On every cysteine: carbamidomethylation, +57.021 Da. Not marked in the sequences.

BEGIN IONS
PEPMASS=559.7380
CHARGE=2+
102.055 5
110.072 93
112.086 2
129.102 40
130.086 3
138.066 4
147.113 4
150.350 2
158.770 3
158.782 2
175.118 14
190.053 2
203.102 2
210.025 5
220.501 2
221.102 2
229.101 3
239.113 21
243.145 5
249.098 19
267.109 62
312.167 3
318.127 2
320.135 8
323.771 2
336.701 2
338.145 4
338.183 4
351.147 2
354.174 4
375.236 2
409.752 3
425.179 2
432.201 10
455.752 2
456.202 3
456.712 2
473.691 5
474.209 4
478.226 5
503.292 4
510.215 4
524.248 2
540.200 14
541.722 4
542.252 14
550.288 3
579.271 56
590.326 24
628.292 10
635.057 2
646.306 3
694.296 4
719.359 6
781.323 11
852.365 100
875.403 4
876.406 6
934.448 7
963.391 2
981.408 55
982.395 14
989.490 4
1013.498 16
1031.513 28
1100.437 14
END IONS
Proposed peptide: HEASDFPCR (0.99)
Modifications: only the fixed ones; Molecular formula: C46H67N15O16S; Monoisotopic mass: 1117.4611 Da; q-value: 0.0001; Protein match: Tyrosine-protein phosphatase non-receptor type 1 (PTPN1, P18031); Protein positions: 25-33; Organism: Homo sapiens; Neutral mass: 1117.461 Da
Identified fragments: 102.055 -> imm E | 110.072 -> imm H | 112.086 -> imm R-NH3 | 175.118 -> y1 | 239.113 -> a2 | 249.098 -> b2-H2O | 267.109 -> b2 | 320.135 -> b3-H2O | 338.145 -> b3 | 425.179 -> b4 | 432.201 -> y3 | 540.200 -> b5 | 579.271 -> y4 | 694.296 -> y5 | 781.323 -> y6 | 852.365 -> y7 | 963.391 -> y8-H2O | 981.408 -> y8

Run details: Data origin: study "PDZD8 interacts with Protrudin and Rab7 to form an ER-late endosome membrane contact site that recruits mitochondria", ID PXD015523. The specimen is from Homo sapiens. DSP-crosslinked HCT116 lysates; antibody pull-down on protein G magnetic beads, on-column trypsin digestion, C18 StageTips; 50 cm PepMap column, 140 min gradient, Q Exactive Plus, data-dependent top-10 HCD; MaxQuant/Andromeda peak lists. The sample: strain: HCT116; material: cells; treatment: DSP crosslinking; extract: immunoprecipitation, on-bead tryptic digest. The digesting enzyme was trypsin. The experiment used Q Exactive Plus as its mass spectrometer. These are deconvoluted peaks, so an ion of higher charge, the precursor included, can appear at its 1+ m/z.